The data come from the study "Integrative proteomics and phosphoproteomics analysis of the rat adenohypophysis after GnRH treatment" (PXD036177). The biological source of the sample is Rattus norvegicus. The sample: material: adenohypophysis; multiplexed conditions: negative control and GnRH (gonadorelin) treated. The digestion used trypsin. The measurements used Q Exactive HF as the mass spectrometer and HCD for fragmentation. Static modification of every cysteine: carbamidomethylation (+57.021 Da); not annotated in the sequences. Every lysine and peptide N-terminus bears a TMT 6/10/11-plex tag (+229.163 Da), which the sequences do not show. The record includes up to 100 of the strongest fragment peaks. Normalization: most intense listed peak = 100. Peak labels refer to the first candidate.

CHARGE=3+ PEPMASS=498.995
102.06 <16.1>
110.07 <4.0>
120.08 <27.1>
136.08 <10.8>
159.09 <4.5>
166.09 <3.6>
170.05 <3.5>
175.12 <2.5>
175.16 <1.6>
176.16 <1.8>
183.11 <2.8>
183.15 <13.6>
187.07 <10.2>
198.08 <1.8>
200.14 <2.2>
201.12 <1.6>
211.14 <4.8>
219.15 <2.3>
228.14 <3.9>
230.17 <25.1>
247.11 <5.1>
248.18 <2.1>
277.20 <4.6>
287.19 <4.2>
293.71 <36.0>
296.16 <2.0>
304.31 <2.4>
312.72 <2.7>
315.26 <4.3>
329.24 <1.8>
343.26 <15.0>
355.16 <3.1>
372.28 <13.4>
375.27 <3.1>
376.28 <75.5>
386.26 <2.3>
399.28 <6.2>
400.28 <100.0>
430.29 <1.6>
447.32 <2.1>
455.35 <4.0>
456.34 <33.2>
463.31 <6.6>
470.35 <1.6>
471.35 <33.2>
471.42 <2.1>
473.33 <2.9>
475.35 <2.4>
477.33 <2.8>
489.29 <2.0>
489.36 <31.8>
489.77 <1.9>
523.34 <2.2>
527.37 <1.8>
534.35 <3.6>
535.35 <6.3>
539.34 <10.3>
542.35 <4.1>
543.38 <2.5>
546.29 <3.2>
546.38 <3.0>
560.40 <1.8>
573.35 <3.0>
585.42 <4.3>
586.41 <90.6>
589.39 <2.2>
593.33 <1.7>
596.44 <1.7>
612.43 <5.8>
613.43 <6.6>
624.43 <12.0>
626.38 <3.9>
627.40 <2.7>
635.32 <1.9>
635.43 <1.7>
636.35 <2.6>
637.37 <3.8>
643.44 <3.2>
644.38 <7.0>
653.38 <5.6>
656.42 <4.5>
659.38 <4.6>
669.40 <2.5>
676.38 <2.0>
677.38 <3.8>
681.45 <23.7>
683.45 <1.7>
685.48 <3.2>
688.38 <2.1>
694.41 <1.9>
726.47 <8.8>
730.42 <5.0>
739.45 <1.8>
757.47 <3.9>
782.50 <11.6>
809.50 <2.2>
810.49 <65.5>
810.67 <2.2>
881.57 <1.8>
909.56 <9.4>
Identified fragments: imm E (102.06) | internal LP-CO (183.15) | internal GE (187.07) | internal LP (211.14) | whole tag (230.17) | y3 2+ (293.71) | a1 (315.26) | b1 (343.26) | internal PAGE (355.16) | y1 (376.28) | b2 (456.34) | y2-H2O (471.35) | y2 (489.36) | y3 (586.41) | a4 (596.44) | b4 (624.43) | b5 (681.45) | y4 (685.48) | a6 (782.50) | b6 (810.49) | a7 (881.57) | b7 (909.56)
Peptide candidates:
- ILPAGEVPLK - 99%
Molecular formula: C65[13C]8H125N13[15N]2O17
Theoretical neutral mass: 1493.9587 Da
Intensity explained: 57%
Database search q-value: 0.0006